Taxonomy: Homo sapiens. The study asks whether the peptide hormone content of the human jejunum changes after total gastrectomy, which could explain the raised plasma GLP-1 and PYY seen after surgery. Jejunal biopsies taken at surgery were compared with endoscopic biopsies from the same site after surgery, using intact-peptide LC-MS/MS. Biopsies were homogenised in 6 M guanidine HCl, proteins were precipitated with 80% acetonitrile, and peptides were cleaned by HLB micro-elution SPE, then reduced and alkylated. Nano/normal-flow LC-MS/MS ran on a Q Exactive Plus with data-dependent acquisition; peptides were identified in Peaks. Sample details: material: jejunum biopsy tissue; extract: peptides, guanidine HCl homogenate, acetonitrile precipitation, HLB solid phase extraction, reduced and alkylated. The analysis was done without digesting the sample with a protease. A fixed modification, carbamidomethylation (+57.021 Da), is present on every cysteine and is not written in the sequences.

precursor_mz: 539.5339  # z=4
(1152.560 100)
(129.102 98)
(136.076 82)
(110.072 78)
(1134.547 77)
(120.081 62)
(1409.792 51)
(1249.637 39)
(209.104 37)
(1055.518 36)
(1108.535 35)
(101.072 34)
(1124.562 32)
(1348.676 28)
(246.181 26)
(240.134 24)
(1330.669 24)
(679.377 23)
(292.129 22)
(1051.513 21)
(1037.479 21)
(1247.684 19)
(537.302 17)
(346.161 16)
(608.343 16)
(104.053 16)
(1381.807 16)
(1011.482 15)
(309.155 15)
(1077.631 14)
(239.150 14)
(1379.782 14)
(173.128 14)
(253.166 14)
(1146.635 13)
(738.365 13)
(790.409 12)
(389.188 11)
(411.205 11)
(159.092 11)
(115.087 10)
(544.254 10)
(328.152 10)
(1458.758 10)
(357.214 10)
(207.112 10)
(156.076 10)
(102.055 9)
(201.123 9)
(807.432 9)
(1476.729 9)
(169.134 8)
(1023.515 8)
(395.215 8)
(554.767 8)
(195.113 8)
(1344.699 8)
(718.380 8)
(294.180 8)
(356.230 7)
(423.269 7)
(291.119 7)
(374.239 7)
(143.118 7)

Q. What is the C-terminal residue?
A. V, that is, valine.

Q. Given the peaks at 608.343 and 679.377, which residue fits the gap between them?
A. The spacing of 71.034 matches alanine (A), whose residue mass is 71.037.

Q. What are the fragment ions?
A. y2+ (246.181), y3+ (374.239), y4+ (537.302), y5+ (608.343), y6+ (679.377), y7+ (807.432), b2+ (209.104), b3+ (346.161), b9+ (1055.518), b10+ (1152.560), b12+ (1348.676), b13+ (1476.729), y3-H2O+ (356.230), y3-NH3+ (357.214), y7-NH3+ (790.409), b3-H2O+ (328.152), b9-H2O+ (1037.479), b10-H2O+ (1134.547), b12-H2O+ (1330.669), a10+ (1124.562), internal PP (195.113), internal YQ (292.129), internal PPV (294.180), immonium Q (101.072), immonium E (102.055), immonium H (110.072), immonium F (120.081), immonium Y (136.076)

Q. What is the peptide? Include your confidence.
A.
- AHHFGKEFTPPVQAAYQKV 0.99

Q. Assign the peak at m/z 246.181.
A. For m/z 246.181, the assignment is y2+: the last 2 residues (KV), charge 1+.